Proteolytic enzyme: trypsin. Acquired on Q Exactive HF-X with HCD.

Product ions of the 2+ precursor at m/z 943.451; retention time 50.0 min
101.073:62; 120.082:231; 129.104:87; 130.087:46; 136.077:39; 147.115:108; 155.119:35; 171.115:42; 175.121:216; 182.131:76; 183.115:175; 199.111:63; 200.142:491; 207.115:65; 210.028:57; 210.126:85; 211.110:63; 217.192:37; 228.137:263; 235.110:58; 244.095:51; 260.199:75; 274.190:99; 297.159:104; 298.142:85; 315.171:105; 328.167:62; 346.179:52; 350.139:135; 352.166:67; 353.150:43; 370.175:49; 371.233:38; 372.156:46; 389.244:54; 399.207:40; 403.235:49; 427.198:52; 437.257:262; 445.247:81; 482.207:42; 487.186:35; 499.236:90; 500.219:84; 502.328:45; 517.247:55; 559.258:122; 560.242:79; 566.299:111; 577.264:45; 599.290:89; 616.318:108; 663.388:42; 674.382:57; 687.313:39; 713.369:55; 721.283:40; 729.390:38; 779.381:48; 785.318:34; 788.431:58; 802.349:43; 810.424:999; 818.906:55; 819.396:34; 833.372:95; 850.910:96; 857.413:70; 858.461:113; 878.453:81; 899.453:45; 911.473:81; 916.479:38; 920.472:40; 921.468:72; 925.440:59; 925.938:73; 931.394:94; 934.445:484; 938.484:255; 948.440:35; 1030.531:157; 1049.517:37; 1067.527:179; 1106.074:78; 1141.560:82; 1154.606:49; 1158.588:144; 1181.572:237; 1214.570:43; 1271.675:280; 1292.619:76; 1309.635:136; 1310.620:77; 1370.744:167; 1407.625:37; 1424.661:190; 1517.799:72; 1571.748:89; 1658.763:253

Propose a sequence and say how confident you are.
QVSFDQNEQPFEYVR
Probability: 0.99

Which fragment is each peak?
101.07 a1 | 120.08 imm F | 136.08 imm Y | 175.12 y1 | 200.14 a2 | 207.12 int. SF-CO | 210.13 b2-H2O | 211.11 b2-NH3 | 228.14 b2 | 235.11 int. SF | 244.10 int. DQ | 274.19 y2 | 297.16 b3-H2O | 298.14 b3-NH3 | 315.17 b3 | 350.14 int. SFD | 372.16 int. QNE | 437.26 y3 | 487.19 int. DQNE | 500.22 int. QNEQ | 559.26 b5-H2O | 560.24 b5-NH3 | 566.30 y4 | 577.26 b5 | 687.31 b6-H2O | 713.37 y5 | 802.35 b7-NH3 | 810.42 y6 | 920.47 y7-H2O | 931.39 b8-NH3 | 934.45 p-H2O 2+ | 938.48 y7 | 1049.52 y8-H2O | 1067.53 y8 | 1181.57 y9 | 1309.64 y10 | 1407.63 y11-NH3 | 1424.66 y11 | 1658.76 y13

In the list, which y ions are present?
y1, y2, y3, y4, y5, y6, y7, y8, y9, y10, y11 and y13.